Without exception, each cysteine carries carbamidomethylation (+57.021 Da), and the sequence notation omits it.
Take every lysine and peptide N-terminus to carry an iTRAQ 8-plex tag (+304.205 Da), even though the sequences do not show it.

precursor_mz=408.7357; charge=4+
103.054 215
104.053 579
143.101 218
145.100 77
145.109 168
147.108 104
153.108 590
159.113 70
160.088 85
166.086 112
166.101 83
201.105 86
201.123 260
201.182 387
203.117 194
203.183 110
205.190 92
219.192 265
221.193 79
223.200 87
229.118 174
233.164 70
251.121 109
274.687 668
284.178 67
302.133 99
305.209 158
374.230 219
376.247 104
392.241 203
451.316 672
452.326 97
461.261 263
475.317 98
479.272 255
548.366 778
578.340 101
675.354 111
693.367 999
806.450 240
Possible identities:
1. SSVDLFMPK 99%
Modifications: only the fixed ones | Elemental formula: C60[13C]14H122N16[15N]2O20S | Precursor mass error: -4.7 ppm | Cleavages seen: 7 of 8
Fragment annotation: immonium M 104.053, internal-DL-CO 201.123, internal-DL 229.118, y2++ 274.687, internal-SVD 302.133, tag ion 305.209, b1 392.241, y1 451.316, b2-H2O 461.261, b2 479.272, y2 548.366, b3 578.340, b4-H2O 675.354, b4 693.367, b5 806.450

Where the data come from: The enzyme used for digestion was trypsin. Acquisition was done on Q Exactive.